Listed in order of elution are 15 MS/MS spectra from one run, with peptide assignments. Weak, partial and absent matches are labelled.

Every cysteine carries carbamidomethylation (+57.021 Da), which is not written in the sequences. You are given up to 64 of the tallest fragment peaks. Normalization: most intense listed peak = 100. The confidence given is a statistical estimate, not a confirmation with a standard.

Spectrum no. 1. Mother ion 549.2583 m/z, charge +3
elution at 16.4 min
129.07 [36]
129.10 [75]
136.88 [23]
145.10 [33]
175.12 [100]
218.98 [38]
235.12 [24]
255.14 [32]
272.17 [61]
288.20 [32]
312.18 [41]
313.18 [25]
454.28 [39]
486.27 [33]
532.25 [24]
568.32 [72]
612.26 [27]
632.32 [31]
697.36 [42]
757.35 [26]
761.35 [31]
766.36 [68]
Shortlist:
1) KEENAGQQENVM[+15.9949]PR, 90%
Mods: oxidation on M12
Chemical formula: C65H108N22O26S
Intensity explained: 44%
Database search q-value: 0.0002
Protein's organism: Proteus mirabilis
Order not shown by the fragments: K1-Q7, Q8-E9, N10-M12
Assigned peaks: y1 175.12 | y2-NH3 255.14 | y2 272.17 | y4-CH4SO 454.28 | y5-CH4SO 568.32 | y5 632.32 | y6-CH4SO 697.36 | b7 757.35

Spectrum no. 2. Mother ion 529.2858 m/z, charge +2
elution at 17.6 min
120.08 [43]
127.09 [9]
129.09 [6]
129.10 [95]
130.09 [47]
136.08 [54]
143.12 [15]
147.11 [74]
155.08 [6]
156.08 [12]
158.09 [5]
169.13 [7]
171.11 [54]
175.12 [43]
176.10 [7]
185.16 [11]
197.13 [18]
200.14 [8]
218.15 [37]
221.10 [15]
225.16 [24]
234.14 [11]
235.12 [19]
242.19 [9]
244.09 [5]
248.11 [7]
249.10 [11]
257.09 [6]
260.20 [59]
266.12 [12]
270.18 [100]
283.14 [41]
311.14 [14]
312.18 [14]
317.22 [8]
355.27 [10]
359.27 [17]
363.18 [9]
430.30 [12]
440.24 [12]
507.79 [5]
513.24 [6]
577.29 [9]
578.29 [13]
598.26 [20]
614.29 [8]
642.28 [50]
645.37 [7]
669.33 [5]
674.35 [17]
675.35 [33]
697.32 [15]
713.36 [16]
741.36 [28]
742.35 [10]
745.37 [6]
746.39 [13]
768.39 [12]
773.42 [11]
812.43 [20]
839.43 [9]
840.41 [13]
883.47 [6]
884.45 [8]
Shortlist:
1) KIIHMMER, 35%
Assigned peaks: y1-NH3 158.09 | y1 175.12 | b2-NH3 225.16 | b2 242.19 | b3 355.27 | b7 883.47

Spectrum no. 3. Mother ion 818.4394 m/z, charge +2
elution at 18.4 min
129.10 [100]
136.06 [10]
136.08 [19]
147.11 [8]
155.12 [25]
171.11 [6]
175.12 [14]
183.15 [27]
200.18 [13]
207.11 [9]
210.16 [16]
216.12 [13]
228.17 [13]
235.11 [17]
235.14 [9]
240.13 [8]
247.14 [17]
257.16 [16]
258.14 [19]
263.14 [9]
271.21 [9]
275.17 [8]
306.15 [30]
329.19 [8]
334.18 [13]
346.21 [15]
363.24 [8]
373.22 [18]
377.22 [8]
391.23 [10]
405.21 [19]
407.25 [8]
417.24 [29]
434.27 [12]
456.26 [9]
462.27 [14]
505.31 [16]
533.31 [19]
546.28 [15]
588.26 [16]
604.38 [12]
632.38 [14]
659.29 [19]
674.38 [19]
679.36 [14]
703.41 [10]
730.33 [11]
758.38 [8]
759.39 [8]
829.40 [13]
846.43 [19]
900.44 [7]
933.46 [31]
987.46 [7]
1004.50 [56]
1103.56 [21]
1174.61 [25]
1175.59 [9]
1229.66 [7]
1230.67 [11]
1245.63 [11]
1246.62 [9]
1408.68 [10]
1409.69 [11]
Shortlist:
1) KVYAAVASGDKEAAQK, 99%
Mods: none
Chemical formula: C71H118N20O24
Intensity explained: 71%
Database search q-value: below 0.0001
Protein's organism: Proteus mirabilis
Order not shown by the fragments: K1-V2, G9-D10
Assigned peaks: y1-H2O 129.10 | Imm-Y 136.08 | y1 147.11 | internal-AV 171.11 | a2 200.18 | internal-YA-CO 207.11 | b2-H2O 210.16 | b2 228.17 | internal-YA 235.11 | internal-VY-CO 235.14 | y2-H2O 257.16 | y2-NH3 258.14 | internal-VY 263.14 | y2 275.17 | internal-YAA 306.15 | internal-VYA 334.18 | y3 346.21 | a3 363.24 | b3-H2O 373.22 | b3 391.23 | internal-VYAA 405.21 | y4 417.24 | a4 434.27 | b4 462.27 | a5 505.31 | b5 533.31 | y5 546.28 | a6 604.38 | b6 632.38 | y6 674.38 | b7 703.41 | y8-NH3 829.40 | y8 846.43 | y9 933.46 | y10-NH3 987.46 | y10 1004.50 | y11 1103.56 | y12 1174.61 | y13 1245.63
Probably mixed in: IHRPLKPDNVHPGR (2+), giving y1 175.12 | y3 329.19 | b3 407.25 | y6 679.36 | y11 1229.66

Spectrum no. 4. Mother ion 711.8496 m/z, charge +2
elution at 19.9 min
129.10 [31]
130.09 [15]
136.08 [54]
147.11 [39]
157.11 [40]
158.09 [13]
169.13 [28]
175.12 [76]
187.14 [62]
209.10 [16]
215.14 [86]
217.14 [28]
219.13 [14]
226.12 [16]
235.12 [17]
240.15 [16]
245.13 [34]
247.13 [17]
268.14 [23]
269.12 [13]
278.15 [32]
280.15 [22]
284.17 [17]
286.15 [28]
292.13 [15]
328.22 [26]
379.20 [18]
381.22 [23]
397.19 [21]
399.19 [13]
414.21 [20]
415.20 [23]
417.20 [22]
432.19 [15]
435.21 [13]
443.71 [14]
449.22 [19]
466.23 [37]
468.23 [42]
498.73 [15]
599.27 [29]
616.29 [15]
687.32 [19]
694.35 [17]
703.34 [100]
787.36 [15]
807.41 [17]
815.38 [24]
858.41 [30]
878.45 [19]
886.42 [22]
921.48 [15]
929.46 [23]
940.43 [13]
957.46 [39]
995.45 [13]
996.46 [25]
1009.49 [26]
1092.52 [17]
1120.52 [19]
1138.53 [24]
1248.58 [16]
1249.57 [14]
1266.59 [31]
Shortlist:
1) RQEMAAQAAYQR, 99%
Mods: none
Chemical formula: C58H95N21O19S
Intensity explained: 47%
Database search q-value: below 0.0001
Protein's organism: Proteus mirabilis
Order not shown by the fragments: none
Assigned peaks: Imm-Y 136.08 | y1-H2O 157.11 | y1-NH3 158.09 | y1 175.12 | b2-NH3 268.14 | y2-NH3 286.15 | internal-YQ 292.13 | b3-NH3 397.19 | b7-H2O++ 399.19 | b3 414.21 | b8++ 443.71 | y3-NH3 449.22 | b5 616.29 | b6 687.32 | precursor-NH3++ 703.34 | y7 807.41 | b7 815.38 | y8 878.45 | b8 886.42 | a9 929.46 | b9-NH3 940.43 | b9 957.46 | y9 1009.49 | a10 1092.52 | b10 1120.52 | y10 1138.53 | b11 1248.58 | y11-NH3 1249.57 | y11 1266.59

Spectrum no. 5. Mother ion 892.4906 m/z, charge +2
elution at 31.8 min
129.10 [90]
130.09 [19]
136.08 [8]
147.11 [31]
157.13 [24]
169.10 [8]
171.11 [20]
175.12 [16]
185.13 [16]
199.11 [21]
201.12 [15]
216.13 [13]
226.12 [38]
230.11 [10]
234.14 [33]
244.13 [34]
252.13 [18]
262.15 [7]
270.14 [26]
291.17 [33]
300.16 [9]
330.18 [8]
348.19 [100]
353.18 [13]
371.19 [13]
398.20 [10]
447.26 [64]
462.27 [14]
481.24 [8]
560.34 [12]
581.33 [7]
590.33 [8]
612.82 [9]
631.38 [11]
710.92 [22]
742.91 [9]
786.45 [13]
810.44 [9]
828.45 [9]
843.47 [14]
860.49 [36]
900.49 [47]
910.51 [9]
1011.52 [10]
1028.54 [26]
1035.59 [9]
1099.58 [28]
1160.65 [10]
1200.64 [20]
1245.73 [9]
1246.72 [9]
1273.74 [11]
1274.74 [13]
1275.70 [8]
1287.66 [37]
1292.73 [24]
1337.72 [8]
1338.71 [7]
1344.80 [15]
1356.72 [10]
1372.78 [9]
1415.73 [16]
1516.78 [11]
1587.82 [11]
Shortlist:
1) ALDKPERPM[+15.9949]VAIVGGSK, 99%
Mods: oxidation on M9
Chemical formula: C77H134N22O24S
Intensity explained: 49%
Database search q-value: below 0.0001
Protein's organism: Proteus mirabilis
Order not shown by the fragments: A1-L2, P5-R7, P8-V10
Assigned peaks: y1-H2O 129.10 | y1-NH3 130.09 | y1 147.11 | a2 157.13 | b2 185.13 | y2-H2O 216.13 | y2 234.14 | y3 291.17 | b3 300.16 | y4-H2O 330.18 | y4 348.19 | y5 447.26 | y6 560.34 | b11++ 612.82 | y7 631.38 | y14-CH4SO++ 710.92 | y14++ 742.91 | b7 810.44 | precursor-CH4SO++ 860.49 | b11-CH4SO 1160.65 | y13-CH4SO 1292.73 | b12 1337.72 | y13-H2O 1338.71 | y13 1356.72
Probably mixed in: TPATQSTAQGGPVQSLSR (2+), giving y1 175.12 | b2 199.11 | y2 262.15 | b3 270.14 | b4 371.19 | y4 462.27 | y5 590.33 | y7 786.45 | y9 900.49 | y10 1028.54 | y11 1099.58 | y12 1200.64 | y13 1287.66 | y14 1415.73 | y15 1516.78 | y16 1587.82

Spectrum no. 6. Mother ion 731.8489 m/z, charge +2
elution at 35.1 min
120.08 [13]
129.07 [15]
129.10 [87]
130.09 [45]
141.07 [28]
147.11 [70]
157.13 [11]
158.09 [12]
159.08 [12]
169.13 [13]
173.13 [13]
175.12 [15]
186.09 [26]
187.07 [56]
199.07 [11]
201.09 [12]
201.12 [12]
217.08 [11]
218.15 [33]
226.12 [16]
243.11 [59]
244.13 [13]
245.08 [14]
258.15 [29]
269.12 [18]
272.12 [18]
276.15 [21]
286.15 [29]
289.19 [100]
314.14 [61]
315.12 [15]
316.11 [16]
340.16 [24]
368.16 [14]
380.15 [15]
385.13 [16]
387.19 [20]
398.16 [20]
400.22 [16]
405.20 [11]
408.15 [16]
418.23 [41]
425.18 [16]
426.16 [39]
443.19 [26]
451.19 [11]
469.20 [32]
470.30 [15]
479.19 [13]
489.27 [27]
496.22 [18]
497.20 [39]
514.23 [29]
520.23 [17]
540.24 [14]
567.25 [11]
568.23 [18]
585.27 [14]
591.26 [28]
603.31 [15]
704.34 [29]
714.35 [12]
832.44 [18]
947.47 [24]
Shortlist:
1) ADESLDKLADEEK, 99%
Mods: none
Chemical formula: C60H99N15O27
Intensity explained: 33%
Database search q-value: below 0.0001
Protein's organism: Proteus mirabilis
Order not shown by the fragments: A1-D2, S4-L5
Assigned peaks: y1-H2O 129.10 | y1-NH3 130.09 | y1 147.11 | a2 159.08 | b2 187.07 | y2-H2O 258.15 | y2 276.15 | b3 316.11 | b4-H2O 385.13 | y3-H2O 387.19 | y3 405.20 | y4 520.23 | b11-H2O++ 585.27 | y5 591.26 | y6 704.34 | y7 832.44 | y8 947.47

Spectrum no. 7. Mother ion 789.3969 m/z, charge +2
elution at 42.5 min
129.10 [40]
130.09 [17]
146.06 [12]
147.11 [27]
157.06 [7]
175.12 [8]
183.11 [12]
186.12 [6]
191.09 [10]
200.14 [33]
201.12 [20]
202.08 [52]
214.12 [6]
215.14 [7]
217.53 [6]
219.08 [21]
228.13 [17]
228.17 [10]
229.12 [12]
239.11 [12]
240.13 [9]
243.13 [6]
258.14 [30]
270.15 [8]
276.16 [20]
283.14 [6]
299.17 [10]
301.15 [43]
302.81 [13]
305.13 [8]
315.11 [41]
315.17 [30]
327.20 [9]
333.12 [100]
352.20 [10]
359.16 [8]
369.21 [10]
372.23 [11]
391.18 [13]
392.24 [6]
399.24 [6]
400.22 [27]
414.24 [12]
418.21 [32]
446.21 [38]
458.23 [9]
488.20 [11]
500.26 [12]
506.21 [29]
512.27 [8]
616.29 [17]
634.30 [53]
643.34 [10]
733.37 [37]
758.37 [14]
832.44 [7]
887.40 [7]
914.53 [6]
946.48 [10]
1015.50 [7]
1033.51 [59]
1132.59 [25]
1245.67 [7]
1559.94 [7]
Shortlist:
1) MSNLVSNVVKDDEK, 99%
Mods: none
Chemical formula: C65H112N18O25S
Intensity explained: 79%
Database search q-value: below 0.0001
Protein's organism: Proteus mirabilis
Order not shown by the fragments: M1-S2
Assigned peaks: y1-H2O 129.10 | y1-NH3 130.09 | y1 147.11 | internal-NV-CO 186.12 | a2 191.09 | internal-NL-CO 200.14 | internal-SN 202.08 | internal-NV 214.12 | b2 219.08 | internal-NL 228.13 | internal-VK 228.17 | y2-H2O 258.14 | y2 276.16 | internal-VSN-H2O 283.14 | internal-VSN 301.15 | a3 305.13 | b3-H2O 315.11 | internal-SNL 315.17 | internal-NLV 327.20 | b3 333.12 | internal-KDD 359.16 | y3 391.18 | internal-VSNV 400.22 | internal-SNLV 414.24 | a4 418.21 | b4 446.21 | internal-VKDD 458.23 | y4-H2O 488.20 | y4 506.21 | y5-H2O 616.29 | y5 634.30 | y6 733.37 | y7 832.44 | y8 946.48 | y9-H2O 1015.50 | y9 1033.51 | y10 1132.59 | y11 1245.67

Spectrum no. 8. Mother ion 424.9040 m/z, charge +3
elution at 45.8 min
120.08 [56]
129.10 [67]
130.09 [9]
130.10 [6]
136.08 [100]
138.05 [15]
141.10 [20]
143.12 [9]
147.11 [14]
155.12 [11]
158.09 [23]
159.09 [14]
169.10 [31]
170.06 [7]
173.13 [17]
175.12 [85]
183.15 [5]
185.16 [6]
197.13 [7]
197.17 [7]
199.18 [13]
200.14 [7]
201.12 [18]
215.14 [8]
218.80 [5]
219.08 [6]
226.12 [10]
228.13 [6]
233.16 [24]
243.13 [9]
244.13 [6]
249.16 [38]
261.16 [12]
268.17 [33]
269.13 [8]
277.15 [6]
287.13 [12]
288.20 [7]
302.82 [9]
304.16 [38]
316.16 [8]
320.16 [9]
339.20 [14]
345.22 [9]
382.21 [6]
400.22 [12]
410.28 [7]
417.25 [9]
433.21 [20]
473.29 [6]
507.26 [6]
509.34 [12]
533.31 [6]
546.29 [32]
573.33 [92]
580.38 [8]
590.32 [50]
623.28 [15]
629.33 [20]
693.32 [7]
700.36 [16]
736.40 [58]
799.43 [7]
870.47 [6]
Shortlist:
1) KLPAVAM[+15.9949]LEER, 99%
Mods: oxidation on M7
Chemical formula: C55H97N15O17S
Intensity explained: 29%
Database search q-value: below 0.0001
Protein's organism: Proteus mirabilis
Order not shown by the fragments: L2-A4
Assigned peaks: y1-NH3 158.09 | y1 175.12 | b4-NH3++ 197.13 | internal-PAV 268.17 | y2-NH3 287.13 | y2 304.16 | internal-PAVA 339.20 | y10+++ 382.21 | b4 410.28 | y3 433.21 | b5 509.34 | y4 546.29 | b6 580.38 | y5-CH4SO 629.33 | y5 693.32 | y6-CH4SO 700.36 | y7-CH4SO 799.43 | y8-CH4SO 870.47

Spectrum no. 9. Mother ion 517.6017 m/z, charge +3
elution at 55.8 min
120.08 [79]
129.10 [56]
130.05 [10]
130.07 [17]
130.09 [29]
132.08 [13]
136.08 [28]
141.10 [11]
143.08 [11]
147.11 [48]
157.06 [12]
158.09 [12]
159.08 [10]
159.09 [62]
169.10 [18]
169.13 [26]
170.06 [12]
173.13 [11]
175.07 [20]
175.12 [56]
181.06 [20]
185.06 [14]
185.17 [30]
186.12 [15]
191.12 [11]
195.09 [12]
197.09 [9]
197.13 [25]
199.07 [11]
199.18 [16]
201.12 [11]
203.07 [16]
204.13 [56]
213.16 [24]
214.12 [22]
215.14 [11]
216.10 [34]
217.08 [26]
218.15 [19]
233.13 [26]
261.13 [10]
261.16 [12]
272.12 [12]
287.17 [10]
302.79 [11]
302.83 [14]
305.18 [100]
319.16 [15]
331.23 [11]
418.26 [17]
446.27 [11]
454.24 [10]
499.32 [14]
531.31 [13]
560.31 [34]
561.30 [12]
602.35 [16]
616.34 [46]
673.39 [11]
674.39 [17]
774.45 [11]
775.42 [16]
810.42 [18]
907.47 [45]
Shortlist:
1) DSSQLIPGHGGVLDR, 90%
Mods: none
Chemical formula: C65H107N21O23
Intensity explained: 17%
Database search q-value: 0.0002
Protein's organism: Proteus mirabilis
Order not shown by the fragments: D1-S2, S3-I6, G8-H9, G10-D14
Assigned peaks: y1-NH3 158.09 | a2 175.07 | y1 175.12 | b2-H2O 185.06 | b2 203.07 | y9++ 454.24 | y6 616.34 | y8 810.42 | y9 907.47

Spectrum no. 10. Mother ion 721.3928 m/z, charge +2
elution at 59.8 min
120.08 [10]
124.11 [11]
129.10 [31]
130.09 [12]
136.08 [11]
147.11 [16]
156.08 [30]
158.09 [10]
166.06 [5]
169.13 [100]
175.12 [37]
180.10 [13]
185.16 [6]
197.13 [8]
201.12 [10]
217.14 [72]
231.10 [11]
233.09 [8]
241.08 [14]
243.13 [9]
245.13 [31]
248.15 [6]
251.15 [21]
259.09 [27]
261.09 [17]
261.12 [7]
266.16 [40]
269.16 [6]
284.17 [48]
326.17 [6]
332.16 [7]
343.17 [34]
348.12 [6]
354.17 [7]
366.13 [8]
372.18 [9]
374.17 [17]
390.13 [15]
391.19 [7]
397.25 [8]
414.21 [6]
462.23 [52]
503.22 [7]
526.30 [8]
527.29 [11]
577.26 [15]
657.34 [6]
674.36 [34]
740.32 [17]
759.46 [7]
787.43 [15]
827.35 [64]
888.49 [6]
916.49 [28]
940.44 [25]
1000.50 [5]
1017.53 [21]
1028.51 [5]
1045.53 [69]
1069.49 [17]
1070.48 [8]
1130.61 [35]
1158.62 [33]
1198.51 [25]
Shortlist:
1) RADAIFIEELHK, 99%
Mods: none
Chemical formula: C65H104N18O19
Intensity explained: 38%
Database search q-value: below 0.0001
Protein's organism: Proteus mirabilis
Order not shown by the fragments: R1-D3, I7-E8
Assigned peaks: Imm-F 120.08 | y1-H2O 129.10 | y1-NH3 130.09 | y1 147.11 | y2-H2O 266.16 | y2 284.17 | b3 343.17 | internal-IEE-H2O 354.17 | internal-IEE 372.18 | y3 397.25 | b4 414.21 | y4 526.30 | b5 527.29 | b6-NH3 657.34 | b6 674.36 | a8 888.49 | b8 916.49 | a9 1017.53 | b9-NH3 1028.51 | b9 1045.53 | a10 1130.61 | b10 1158.62
Probably mixed in: LMEEISYDASER (2+), giving y1 175.12 | b2 245.13 | b3 374.17 | y3 391.19 | y4 462.23 | b4 503.22 | y5 577.26 | y6 740.32 | y7 827.35 | y8 940.44 | y10 1198.51

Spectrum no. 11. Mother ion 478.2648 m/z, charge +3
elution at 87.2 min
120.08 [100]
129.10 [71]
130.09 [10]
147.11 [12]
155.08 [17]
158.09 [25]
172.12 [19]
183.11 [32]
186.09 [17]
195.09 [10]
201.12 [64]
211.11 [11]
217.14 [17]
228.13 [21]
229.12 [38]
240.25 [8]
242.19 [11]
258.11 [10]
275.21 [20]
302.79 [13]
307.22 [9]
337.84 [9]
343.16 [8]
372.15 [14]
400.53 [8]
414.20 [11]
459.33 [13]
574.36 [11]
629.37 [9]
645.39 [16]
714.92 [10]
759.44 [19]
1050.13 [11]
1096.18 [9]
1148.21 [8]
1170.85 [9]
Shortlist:
1) LDLNAFNADALKK, 99%
Mods: none
Chemical formula: C64H105N17O20
Intensity explained: 70%
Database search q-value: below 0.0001
Protein's organism: Proteus mirabilis
Order not shown by the fragments: L1-D2, L3-F6, A10-L11
Assigned peaks: Imm-F 120.08 | y1-H2O 129.10 | y1-NH3 130.09 | y1 147.11 | internal-NA-CO 158.09 | internal-NA 186.09 | a2 201.12 | b2-H2O 211.11 | internal-LN 228.13 | b2 229.12 | internal-LK 242.19 | y2 275.21 | internal-DLN 343.16 | internal-NADA 372.15 | internal-DLNA 414.20 | y4 459.33 | y5 574.36 | y6 645.39 | y7 759.44

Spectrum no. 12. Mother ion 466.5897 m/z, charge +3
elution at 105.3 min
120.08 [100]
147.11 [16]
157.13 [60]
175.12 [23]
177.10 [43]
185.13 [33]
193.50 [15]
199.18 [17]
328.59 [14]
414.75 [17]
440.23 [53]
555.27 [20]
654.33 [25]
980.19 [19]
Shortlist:
1) LALLGFEVDHQR, 90%
Mods: none
Chemical formula: C63H100N18O18
Intensity explained: 69%
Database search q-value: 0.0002
Protein's organism: Proteus mirabilis
Order not shown by the fragments: L1-A2, L3-E7, H10-Q11
Assigned peaks: Imm-F 120.08 | a2 157.13 | y1 175.12 | b2 185.13 | y3 440.23 | y4 555.27 | y5 654.33

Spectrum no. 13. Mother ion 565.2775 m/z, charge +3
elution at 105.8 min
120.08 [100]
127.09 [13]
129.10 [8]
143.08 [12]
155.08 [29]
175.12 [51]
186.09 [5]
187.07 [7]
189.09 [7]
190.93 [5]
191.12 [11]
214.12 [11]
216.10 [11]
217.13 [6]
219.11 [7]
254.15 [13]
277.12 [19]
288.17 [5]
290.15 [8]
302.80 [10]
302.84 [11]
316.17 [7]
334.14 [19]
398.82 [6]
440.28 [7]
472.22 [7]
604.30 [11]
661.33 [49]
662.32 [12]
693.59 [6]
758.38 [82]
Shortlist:
1) AAAFEGEFIPGSNIDR, 90%
Mods: none
Chemical formula: C75H112N20O25
Intensity explained: 79%
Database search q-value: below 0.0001
Protein's organism: Proteus mirabilis
Order not shown by the fragments: F4-I9, S12-I14
Assigned peaks: Imm-F 120.08 | internal-PG-CO 127.09 | b2 143.08 | internal-PG 155.08 | y1 175.12 | internal-EG 187.07 | internal-AF-CO 191.12 | b3 214.12 | internal-AF 219.11 | internal-FE 277.12 | y2 290.15 | internal-FEG 334.14 | b5-H2O 472.22 | y5 604.30 | y6 661.33 | y7 758.38

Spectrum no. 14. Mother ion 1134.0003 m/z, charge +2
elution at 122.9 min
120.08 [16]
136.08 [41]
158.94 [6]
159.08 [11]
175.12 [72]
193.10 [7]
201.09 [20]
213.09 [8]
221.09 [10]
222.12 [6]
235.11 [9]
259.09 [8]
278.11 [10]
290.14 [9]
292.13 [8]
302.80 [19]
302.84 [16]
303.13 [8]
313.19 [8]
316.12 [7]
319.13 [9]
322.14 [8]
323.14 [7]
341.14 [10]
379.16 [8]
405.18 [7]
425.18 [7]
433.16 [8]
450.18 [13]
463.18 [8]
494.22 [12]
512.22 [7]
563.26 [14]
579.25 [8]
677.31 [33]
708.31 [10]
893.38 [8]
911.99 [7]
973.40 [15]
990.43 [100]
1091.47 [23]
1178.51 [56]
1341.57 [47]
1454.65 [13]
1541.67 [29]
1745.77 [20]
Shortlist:
1) AETGYGFSLYSTPSENLCDR, 99%
Mods: only the fixed ones
Chemical formula: C97H143N25O36S
Intensity explained: 82%
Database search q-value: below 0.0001
Protein's organism: Proteus mirabilis
Order not shown by the fragments: A1-E2, T3-Y5, S14-E15
Assigned peaks: Imm-F 120.08 | Imm-Y 136.08 | internal-TG 159.08 | y1 175.12 | internal-GY-CO 193.10 | b2 201.09 | internal-GY 221.09 | internal-FS 235.11 | internal-GYG 278.11 | y2 290.14 | internal-GFS 292.13 | internal-TGY 322.14 | b4-H2O 341.14 | internal-TGYG 379.16 | internal-GYGF 425.18 | y3-NH3 433.16 | y3 450.18 | y4 563.26 | b6 579.25 | y5 677.31 | b7-H2O 708.31 | y7 893.38 | y8-NH3 973.40 | y8 990.43 | y9 1091.47 | y10 1178.51 | y11 1341.57 | y12 1454.65 | y13 1541.67 | y15 1745.77

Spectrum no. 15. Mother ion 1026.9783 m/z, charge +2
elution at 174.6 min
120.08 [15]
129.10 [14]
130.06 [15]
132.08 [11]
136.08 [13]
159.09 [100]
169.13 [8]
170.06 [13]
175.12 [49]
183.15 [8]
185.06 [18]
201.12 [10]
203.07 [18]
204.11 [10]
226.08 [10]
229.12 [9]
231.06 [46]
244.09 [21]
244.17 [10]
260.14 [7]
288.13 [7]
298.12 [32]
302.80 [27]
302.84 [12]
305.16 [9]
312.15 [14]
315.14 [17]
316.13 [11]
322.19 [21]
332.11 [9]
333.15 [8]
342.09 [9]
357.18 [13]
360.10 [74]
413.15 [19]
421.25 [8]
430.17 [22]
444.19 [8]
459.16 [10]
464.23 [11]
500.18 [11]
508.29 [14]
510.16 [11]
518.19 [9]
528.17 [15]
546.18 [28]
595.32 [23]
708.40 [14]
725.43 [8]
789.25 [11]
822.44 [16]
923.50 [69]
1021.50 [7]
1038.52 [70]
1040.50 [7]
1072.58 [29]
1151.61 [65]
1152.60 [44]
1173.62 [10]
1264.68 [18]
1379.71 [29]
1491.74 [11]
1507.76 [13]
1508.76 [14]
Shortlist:
1) DDEWQDIIDTNLSSVFR, 99%
Mods: none
Chemical formula: C89H133N23O33
Intensity explained: 70%
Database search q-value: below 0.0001
Protein's organism: Proteus mirabilis
Order not shown by the fragments: none
Assigned peaks: Imm-F 120.08 | Imm-W 159.09 | y1 175.12 | internal-LS 201.12 | a2 203.07 | internal-DI 229.12 | b2 231.06 | internal-QD 244.09 | internal-EW-CO 288.13 | internal-EW-H2O 298.12 | y2-NH3 305.16 | internal-WQ 315.14 | internal-EW 316.13 | y2 322.19 | a3 332.11 | b3-H2O 342.09 | internal-QDI 357.18 | b3 360.10 | y3 421.25 | internal-WQD 430.17 | y4 508.29 | a4 518.19 | b4-H2O 528.17 | b4 546.18 | y5 595.32 | y6 708.40 | y7 822.44 | y8 923.50 | y9-NH3 1021.50 | y9 1038.52 | y10 1151.61 | y11 1264.68 | y12 1379.71 | y13 1507.76 | y13 isotope 1508.76

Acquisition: Organisms in this study: Candida albicans and Proteus mirabilis HI4320. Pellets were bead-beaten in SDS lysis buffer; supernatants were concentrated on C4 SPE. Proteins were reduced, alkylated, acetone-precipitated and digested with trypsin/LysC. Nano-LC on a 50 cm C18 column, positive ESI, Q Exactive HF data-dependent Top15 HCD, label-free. The sample: strain: HI4320; medium: KBM cell culture medium; treatment: none (unconditioned medium); time: 5 h. Digestion: trypsin. Spectra from Q Exactive HF.